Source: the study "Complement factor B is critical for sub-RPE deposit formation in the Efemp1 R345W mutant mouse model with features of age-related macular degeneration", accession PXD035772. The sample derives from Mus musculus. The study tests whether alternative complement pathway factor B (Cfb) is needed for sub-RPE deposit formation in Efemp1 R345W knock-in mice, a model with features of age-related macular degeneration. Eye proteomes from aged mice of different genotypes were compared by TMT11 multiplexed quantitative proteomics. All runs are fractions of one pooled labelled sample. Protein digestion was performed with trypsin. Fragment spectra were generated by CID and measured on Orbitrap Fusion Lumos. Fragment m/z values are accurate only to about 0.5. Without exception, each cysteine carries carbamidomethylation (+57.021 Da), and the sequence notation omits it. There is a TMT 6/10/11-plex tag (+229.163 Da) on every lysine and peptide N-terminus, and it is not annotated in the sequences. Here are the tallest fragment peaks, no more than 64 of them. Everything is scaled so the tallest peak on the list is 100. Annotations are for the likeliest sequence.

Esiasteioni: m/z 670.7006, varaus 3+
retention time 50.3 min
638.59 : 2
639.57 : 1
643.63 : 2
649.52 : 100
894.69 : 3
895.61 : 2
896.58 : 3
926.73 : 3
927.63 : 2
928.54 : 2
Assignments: no ion series assigned
Ranking:
1. GVVRPSM(ox)SQCSSLK [60%]
Observed mass: 2009.080 Da